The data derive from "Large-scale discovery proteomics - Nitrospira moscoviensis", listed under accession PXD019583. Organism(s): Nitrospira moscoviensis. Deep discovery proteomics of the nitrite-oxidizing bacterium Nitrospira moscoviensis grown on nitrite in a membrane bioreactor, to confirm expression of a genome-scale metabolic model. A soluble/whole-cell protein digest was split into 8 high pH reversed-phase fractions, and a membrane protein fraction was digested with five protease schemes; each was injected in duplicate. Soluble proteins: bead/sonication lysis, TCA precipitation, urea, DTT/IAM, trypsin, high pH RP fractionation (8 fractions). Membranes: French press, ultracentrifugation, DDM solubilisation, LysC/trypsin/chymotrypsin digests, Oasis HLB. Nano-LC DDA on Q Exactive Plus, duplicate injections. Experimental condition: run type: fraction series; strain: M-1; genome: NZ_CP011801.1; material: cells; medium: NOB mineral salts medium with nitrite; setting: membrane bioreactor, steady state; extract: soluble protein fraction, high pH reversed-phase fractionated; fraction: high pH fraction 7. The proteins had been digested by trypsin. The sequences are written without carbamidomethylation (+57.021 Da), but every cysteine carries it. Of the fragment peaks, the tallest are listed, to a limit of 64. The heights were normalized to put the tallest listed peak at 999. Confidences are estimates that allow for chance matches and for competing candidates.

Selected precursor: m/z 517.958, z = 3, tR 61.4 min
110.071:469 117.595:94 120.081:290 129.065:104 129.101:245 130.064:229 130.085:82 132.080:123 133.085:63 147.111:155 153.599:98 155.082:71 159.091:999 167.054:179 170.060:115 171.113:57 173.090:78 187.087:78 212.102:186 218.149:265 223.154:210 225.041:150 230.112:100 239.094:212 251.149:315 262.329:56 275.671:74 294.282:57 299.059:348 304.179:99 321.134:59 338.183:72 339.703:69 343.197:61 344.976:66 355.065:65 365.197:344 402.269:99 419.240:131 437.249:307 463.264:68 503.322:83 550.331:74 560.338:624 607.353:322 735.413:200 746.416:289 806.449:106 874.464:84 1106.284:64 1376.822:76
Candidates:
1. HISVIGAGAWGTALAK: 0.99
Monoisotopic mass: 1550.8569 Da | Matched intensity: 72% | Protein: Glycerol-3-phosphate dehydrogenase [NAD(P)+] (gpsA, A0A0K2G7I1) | Location: 8-23 | Species: Nitrospira moscoviensis | Observed mass: 1550.852 Da
Assignments:
- 147.111: y1
- 218.149: y2
- 402.269: y4
- 503.322: y5
- 560.338: y6
- 746.416: y7
- 874.464: y9
- 251.149: b2
- 338.183: b3
- 437.249: b4
- 550.331: b5
- 275.671: b5^2+
- 607.353: b6
- 304.179: b6^2+
- 339.703: b7^2+
- 735.413: b8
- 806.449: b9
- 129.101: y1-18
- 130.085: y1-17
- 365.197: y7-17^2+
- 419.240: b4-18
- 223.154: a2
- 129.065: internal GA
- 155.082: internal TA-18
- 171.113: internal IG
- 173.090: internal TA
- 212.102: internal GTA-18
- 230.112: internal GTA
- 343.197: internal GTAL
- 110.071: immonium H
- 159.091: immonium W